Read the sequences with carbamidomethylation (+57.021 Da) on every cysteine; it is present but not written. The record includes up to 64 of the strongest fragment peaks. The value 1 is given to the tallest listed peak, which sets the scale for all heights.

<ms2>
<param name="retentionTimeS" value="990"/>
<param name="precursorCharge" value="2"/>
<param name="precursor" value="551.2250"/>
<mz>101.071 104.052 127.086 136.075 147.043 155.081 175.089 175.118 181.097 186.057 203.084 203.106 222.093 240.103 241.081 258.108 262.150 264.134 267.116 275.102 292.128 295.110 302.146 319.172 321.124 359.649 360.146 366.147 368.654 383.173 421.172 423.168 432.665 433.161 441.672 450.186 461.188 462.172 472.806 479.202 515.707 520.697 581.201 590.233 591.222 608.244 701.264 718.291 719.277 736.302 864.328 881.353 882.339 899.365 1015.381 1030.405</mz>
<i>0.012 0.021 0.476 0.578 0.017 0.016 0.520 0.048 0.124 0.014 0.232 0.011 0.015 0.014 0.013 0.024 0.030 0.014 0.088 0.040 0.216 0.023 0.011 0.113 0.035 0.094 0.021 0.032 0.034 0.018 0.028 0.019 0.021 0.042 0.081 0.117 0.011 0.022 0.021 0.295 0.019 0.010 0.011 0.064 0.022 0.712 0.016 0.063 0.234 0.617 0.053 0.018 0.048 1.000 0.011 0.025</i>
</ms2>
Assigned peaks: 175.118 [y1+ +R]; 262.150 [y2+ +S]; 319.172 [y3+ +G]; 479.202 [y4+ +C]; 240.103 [y4++]; 608.244 [y5+ +E]; 736.302 [y6+ +Q]; 368.654 [y6++]; 899.365 [y7+ +Y]; 450.186 [y7++]; 1030.405 [y8+ +M]; 515.707 [y8++]; 203.084 [b2+ +AM]; 366.147 [b3+ +Y]; 302.146 [y3-NH3+]; 461.188 [y4-H2O+]; 462.172 [y4-NH3+]; 590.233 [y5-H2O+]; 591.222 [y5-NH3+]; 718.291 [y6-H2O+]; 719.277 [y6-NH3+]; 359.649 [y6-H2O++]; 881.353 [y7-H2O+]; 882.339 [y7-NH3+]; 441.672 [y7-NH3++]; 175.089 [a2+]; 258.108 [int(QE)]; 264.134 [int(YQ-CO)]; 267.116 [int(MY-CO)]; 292.128 [int(YQ)]; 295.110 [int(MY)]; 421.172 [int(YQE)]; 423.168 [int(MYQ)]; 581.201 [int(YQEC)]; 101.071 [immonium Q]; 104.052 [immonium M]; 136.075 [immonium Y]
Possible peptides:
* AMYQECGSR (confidence 99%)
PTMs: only the fixed ones | Theoretical neutral mass: 1100.4379 Da | Precursor mass error: -2.2 ppm | Stretches of unproven order: none

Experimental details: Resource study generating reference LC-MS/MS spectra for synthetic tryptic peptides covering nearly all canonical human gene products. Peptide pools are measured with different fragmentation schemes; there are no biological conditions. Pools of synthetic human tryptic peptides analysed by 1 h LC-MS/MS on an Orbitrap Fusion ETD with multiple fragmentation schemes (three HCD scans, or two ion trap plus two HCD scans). The sample: run type: standard. These are HCD spectra. These are synthetic peptides, not a digest.